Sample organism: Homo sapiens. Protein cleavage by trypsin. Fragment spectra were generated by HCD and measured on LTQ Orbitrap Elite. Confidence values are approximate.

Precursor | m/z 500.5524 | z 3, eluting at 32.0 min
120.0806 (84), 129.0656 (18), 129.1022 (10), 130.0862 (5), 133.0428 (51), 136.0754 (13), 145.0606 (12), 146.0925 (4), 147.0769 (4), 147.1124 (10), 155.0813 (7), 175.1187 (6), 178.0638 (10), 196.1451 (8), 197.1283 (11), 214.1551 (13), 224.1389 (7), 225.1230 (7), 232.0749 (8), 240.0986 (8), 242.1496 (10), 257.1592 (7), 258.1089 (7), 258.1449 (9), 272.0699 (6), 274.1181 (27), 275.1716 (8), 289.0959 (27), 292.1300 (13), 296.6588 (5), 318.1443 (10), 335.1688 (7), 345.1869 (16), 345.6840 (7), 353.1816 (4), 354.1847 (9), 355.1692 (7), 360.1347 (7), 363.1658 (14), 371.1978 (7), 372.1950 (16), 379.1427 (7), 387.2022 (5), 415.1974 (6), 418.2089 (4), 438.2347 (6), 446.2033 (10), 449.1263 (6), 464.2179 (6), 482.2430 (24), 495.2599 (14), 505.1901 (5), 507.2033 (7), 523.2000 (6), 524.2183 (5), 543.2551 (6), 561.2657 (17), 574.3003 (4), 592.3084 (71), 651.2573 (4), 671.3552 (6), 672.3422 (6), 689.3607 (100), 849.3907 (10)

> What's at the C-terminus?
K, lysine.

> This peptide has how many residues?
The peptide has 13 residues.

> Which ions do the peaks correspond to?
ion	m/z
immonium F	120.0806
y1-H2O	129.1022
y1-NH3	130.0862
immonium C(cam)	133.0428
immonium Y	136.0754
b2	145.0606
y1	147.1124
int. PG	155.0813
int. AC(cam)	232.0749
y2-H2O	257.1592
y2-NH3	258.1449
b3-H2O	274.1181
y2	275.1716
int. C(cam)Q	289.0959
b3	292.1300
y5 2+	296.6588
int. PGY	318.1443
a4	335.1688
y6 2+	345.1869
int. AC(cam)Q	360.1347
b4	363.1658
int. FAC(cam)	379.1427
int. PPGY	415.1974
y3	438.2347
int. PGYQ	446.2033
int. C(cam)QC(cam)	449.1263
y4	495.2599
b5-H2O	505.1901
int. FAC(cam)Q	507.2033
b5	523.2000
int. PPGYQ	543.2551
y5	592.3084
b6	651.2573
y6-NH3	672.3422
y6	689.3607
y7	849.3907

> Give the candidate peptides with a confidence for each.
GSFAC(cam)QC(cam)PPGYQK
Confidence: 99%